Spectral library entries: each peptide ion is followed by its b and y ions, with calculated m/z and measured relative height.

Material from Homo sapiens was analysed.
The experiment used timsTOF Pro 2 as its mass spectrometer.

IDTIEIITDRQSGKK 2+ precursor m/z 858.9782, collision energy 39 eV
332.23 Th / 100.0 = y3
572.29 Th / 68.0 = b5
330.17 Th / 62.5 = b3
919.50 Th / 58.0 = y8
419.26 Th / 56.9 = y4
443.25 Th / 50.8 = b4
685.38 Th / 45.8 = b6
547.32 Th / 44.8 = y5
1170.64 Th / 44.8 = b10
1570.84 Th / 44.2 = b14
1032.58 Th / 37.6 = y9
1298.70 Th / 37.0 = b11
1145.66 Th / 36.5 = y10
1442.75 Th / 34.8 = b13
818.45 Th / 28.7 = y7
1014.54 Th / 27.6 = b9
703.42 Th / 26.0 = y6
798.46 Th / 23.8 = b7
899.51 Th / 12.7 = b8
1274.71 Th / 6.1 = y11

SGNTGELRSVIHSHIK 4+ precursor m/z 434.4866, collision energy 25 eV
397.26 Th / 100.0 = y3
595.36 Th / 92.5 = y10²⁺
688.39 Th / 91.7 = y12²⁺
260.20 Th / 80.8 = y2
738.92 Th / 80.8 = y13²⁺
815.40 Th / 68.3 = b8
408.20 Th / 64.2 = b8²⁺
484.29 Th / 62.5 = y4
734.43 Th / 53.3 = y6
1001.50 Th / 41.7 = b10
546.22 Th / 28.3 = b6
621.35 Th / 20.8 = y5

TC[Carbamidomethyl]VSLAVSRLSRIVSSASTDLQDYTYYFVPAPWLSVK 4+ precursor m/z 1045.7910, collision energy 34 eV
897.52 Th / 100.0 = y8
1519.25 Th / 41.1 = b27²⁺
1356.19 Th / 33.0 = b25²⁺
1045.54 Th / 28.3 = y17²⁺
1087.59 Th / 28.0 = b10
1306.72 Th / 27.8 = y11
867.45 Th / 27.2 = y14²⁺
449.26 Th / 26.4 = y8²⁺
333.21 Th / 25.7 = y3
996.59 Th / 23.8 = y9
1153.57 Th / 23.8 = y19²⁺
1102.59 Th / 22.3 = b21²⁺
653.86 Th / 21.5 = y11²⁺
771.94 Th / 21.2 = b14²⁺
1305.66 Th / 19.1 = b24²⁺
1046.05 Th / 18.6 = b20²⁺
894.49 Th / 18.3 = b17²⁺
1166.62 Th / 17.8 = b22²⁺
446.30 Th / 16.5 = y4
729.43 Th / 16.2 = y6
1592.78 Th / 16.2 = b28²⁺
800.47 Th / 12.0 = y7
572.33 Th / 11.3 = y10²⁺
1437.72 Th / 10.7 = b26²⁺
632.38 Th / 10.2 = y5
1143.66 Th / 7.1 = y10
1570.83 Th / 6.8 = y13
1469.78 Th / 2.6 = y12

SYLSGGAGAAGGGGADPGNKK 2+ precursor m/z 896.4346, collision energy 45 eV
543.32 Th / 100.0 = y5
251.10 Th / 37.1 = b2
892.42 Th / 27.8 = b11
1517.66 Th / 21.3 = b19
364.19 Th / 20.0 = b3
957.47 Th / 17.6 = y11
1156.57 Th / 16.9 = y14
1249.54 Th / 16.9 = b16
764.36 Th / 16.2 = b9
786.41 Th / 16.0 = y8
658.35 Th / 15.6 = y6
1134.52 Th / 15.1 = b15
843.43 Th / 14.7 = y9
446.27 Th / 13.3 = y4
1227.61 Th / 12.2 = y15
1284.63 Th / 12.0 = y16
1099.55 Th / 10.9 = y13
900.45 Th / 10.7 = y10
636.30 Th / 5.8 = b7
835.39 Th / 4.4 = b10
1028.51 Th / 3.8 = y12